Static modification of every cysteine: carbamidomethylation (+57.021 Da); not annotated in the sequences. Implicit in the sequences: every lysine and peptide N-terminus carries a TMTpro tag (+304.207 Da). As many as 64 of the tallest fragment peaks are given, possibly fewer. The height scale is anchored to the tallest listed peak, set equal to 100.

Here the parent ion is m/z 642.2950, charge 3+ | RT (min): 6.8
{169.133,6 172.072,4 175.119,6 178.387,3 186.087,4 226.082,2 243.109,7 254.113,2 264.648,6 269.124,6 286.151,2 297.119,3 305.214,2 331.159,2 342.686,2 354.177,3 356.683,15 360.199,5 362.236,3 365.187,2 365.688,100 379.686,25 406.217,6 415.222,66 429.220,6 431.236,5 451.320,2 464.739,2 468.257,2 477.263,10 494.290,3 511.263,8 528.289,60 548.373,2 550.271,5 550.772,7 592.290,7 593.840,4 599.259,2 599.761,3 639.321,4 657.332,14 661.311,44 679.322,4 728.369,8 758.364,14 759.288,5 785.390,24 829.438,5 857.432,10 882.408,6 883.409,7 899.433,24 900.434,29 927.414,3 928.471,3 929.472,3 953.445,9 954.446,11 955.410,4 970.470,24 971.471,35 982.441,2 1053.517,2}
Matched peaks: 528.289 = y5 | 661.311 = b4-H3PO4 | 785.390 = y8 | 899.433 = y9 | 970.470 = y10 | 657.332 = y6 | 758.364 = b5-H3PO4 | 954.446 = y10-NH3 M+1 | 477.263 = b2 | 857.432 = b6-H3PO4 | 953.445 = y10-NH3 | 511.263 = y5-NH3 | 728.369 = y7 | 243.109 = internal ANG | 592.290 = b3 | 264.648 = y5(2+) | 175.119 = y1 | 882.408 = y9-NH3 | 360.199 = y3 | 431.236 = y4 | 759.288 = b4 | 955.410 = b6 | 186.087 = internal AN | 172.072 = internal NG | 639.321 = y6-H2O | 927.414 = a6 | 929.472 = b7-H3PO4 M+1 | 928.471 = b7-H3PO4 | 362.236 = b1 | 354.177 = internal PAGQ | 305.214 = intact tag | 286.151 = y2-NH3
What it could be:
  GDDS(ph)PVANGAEPAGQR (secure)
Modified residues: phosphorylation on S4; Chemical formula: C69[13C]7H123N22[15N]2O32P; Mass error: -0.9 ppm; Matched intensity: 48%; Taxon: Mus musculus

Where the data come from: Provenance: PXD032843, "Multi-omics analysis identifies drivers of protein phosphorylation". The sample analysed here came from Mus musculus. Experimental condition: strain: Collaborative Cross strains (mixed in multiplex); material: kidney; treatment: fasted 6 hours; extract: Fe-NTA phosphopeptide enrichment; multiplexed samples: male and female mice of 58 Collaborative Cross strains plus pooled reference. Digestion of the proteins employed Lys-C. Fragmentation was carried out by HCD.